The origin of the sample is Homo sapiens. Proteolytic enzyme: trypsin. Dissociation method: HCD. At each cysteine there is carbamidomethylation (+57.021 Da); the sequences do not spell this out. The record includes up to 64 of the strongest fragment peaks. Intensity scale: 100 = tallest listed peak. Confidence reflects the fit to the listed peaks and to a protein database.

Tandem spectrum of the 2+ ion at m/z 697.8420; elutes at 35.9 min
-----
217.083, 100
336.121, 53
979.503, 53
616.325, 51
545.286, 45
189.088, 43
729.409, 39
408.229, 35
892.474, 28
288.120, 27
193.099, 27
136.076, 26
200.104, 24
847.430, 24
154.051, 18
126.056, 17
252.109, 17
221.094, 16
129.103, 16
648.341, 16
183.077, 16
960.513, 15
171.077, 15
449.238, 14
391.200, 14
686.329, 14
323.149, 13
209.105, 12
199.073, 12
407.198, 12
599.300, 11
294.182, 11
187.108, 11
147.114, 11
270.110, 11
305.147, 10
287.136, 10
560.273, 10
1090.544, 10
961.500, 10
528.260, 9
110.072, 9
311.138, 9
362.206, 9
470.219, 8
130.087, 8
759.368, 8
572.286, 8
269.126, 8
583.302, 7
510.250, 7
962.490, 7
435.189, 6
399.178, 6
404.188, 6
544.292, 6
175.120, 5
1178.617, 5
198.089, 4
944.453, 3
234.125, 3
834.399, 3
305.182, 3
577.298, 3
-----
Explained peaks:
| m/z | ion |
|---|---|
| 147.114 | y1 |
| 294.182 | y2 |
| 408.229 | y3 |
| 545.286 | y4 |
| 616.325 | y5 |
| 729.409 | y6 |
| 892.474 | y7 |
| 979.503 | y8 |
| 217.083 | b2 |
| 288.120 | b3 |
| 129.103 | y1-H2O |
| 130.087 | y1-NH3 |
| 391.200 | y3-NH3 |
| 528.260 | y4-NH3 |
| 599.300 | y5-NH3 |
| 961.500 | y8-H2O |
| 1090.544 | y9-NH3 |
| 199.073 | b2-H2O |
| 270.110 | b3-H2O |
| 189.088 | a2 |
| 200.104 | int AQ |
| 209.105 | int AH |
| 252.109 | int HN |
| 269.126 | int AQS-H2O |
| 287.136 | int AQS |
| 323.149 | int AHN |
| 399.178 | int HNF |
| 470.219 | int AHNF |
| 110.072 | Imm-H |
| 136.076 | Imm-Y |
Peptide candidates:
1. SQ[Deamidated]AQSYIAHNFK - near certain
PTMs: deamidation on Q2
Elemental formula: C62H91N17O20
Calculated mass: 1393.6626 Da
Explained intensity: 63%
Protein: Kelch repeat and BTB domain-containing protein 7 (KBTBD7, Q8WVZ9)
Position in protein: 190-201
Neutral mass: 1393.669 Da
Residues the ladder does not order: S1-Q2